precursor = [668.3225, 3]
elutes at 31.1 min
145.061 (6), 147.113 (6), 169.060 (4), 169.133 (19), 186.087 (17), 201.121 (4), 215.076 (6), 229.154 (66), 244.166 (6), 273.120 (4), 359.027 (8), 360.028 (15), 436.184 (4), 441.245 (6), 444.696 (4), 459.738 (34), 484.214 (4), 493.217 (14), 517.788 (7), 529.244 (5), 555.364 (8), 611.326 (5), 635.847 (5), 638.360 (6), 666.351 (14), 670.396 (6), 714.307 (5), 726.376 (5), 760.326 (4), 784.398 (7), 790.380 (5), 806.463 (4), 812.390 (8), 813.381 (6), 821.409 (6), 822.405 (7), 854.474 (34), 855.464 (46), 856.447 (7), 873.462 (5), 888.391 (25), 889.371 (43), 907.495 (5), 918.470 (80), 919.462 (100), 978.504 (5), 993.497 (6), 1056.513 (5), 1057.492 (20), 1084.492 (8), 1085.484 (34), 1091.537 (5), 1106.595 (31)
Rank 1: SGQSEDRQ[Deamidated]PVPGQQM[Oxidation]TLK, probability 40%; alternatively something unlisted, probability 60%
Peak assignments: 145.061 = b2; 147.113 = y1; 273.120 = b3; 436.184 = b8-H2O^2+; 459.738 = y8^2+; 760.326 = b7; 821.409 = y7; 822.405 = y14^2+; 854.474 = y8-CH4SO; 889.371 = b8; 918.470 = y8; 1057.492 = a10; 1085.484 = b10

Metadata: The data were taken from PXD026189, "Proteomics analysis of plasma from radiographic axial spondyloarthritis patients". The biological material was derived from Homo sapiens. The digestion used trypsin. Analysis was carried out on Q Exactive HF.